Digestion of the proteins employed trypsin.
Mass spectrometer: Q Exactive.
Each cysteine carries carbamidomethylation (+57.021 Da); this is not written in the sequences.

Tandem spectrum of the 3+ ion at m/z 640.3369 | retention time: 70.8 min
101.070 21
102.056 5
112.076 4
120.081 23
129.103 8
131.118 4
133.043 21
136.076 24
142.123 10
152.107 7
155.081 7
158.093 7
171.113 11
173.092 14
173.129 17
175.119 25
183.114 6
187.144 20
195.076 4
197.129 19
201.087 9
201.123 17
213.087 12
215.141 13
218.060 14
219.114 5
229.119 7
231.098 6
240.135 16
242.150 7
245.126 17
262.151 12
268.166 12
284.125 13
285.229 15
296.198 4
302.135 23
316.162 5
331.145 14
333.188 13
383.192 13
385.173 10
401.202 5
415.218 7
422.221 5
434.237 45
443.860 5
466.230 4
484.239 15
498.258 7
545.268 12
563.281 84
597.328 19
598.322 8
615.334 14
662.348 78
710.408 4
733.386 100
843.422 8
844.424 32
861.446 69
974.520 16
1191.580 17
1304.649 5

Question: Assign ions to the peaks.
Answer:
101.07 imm(Q)
102.06 imm(E)
133.04 imm(C(cam))
155.08 int TA-H2O
158.09 y1-NH3
171.11 int LG
173.09 int TA
173.13 int TV-CO
175.12 y1
183.11 int TV-H2O
187.14 a2
197.13 b2-H2O
201.09 int AE
201.12 int TV
213.09 int ET-H2O
215.14 b2
218.06 int GC
229.12 int VE
231.10 int ET
242.15 int LQ
245.13 y2-NH3
262.15 y2
268.17 b3-H2O
284.13 int TAE-H2O
302.14 int TAE
316.16 y3-NH3
331.15 int LGC
333.19 y3
401.20 int AETV
415.22 b4
422.22 y8-H2O++
434.24 y4
498.26 b5-H2O
545.27 y5-H2O
563.28 y5
597.33 b6-H2O
615.33 b6
662.35 y6
710.41 b7-H2O
733.39 y7
843.42 y8-H2O
844.42 y8-NH3
861.45 y8
974.52 y9
1191.58 y11
1304.65 y12

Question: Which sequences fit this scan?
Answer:
1) LTAETVLGCLQAVETASR | 0.99

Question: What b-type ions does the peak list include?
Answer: b2, b4 and b6.

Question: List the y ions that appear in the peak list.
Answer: y1, y2, y3, y4, y5, y6, y7, y8, y9, y11 and y12.

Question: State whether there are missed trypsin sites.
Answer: There are none.